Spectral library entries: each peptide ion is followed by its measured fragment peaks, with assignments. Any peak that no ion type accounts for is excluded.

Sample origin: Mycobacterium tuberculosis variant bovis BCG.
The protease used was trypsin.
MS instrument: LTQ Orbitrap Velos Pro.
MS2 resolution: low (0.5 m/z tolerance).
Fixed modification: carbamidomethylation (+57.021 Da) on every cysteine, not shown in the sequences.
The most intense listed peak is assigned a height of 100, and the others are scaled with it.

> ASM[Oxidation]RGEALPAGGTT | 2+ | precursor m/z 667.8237
317.23   3 <y4-H2O>,
485.27   12 <y6-H2O>,
486.31   3 <y6-H2O M+1>,
503.29   72 <y6>,
504.28   10 <y6 M+1>,
557.83   2 <b12^2>,
599.45   8 <b13-H2O^2>,
608.44   30 <b13^2>,
616.33   9 <y7>,
617.32   2 <y7 M+1>,
630.41   3 <b6-H2O>,
648.31   4 <b6>,
658.97   26 <prec-H2O^2>,
719.35   9 <b7>,
720.33   3 <b7 M+1>,
832.44   100 <b8>,
833.41   34 <b8 M+1>,
929.48   1 <b9>,
1000.51   8 <b10>,
1001.48   3 <b10 M+1>,
1057.66   2 <b11>,
1114.60   3 <b12>,
1115.65   1 <b12 M+1>
Estimated confidence: 0.99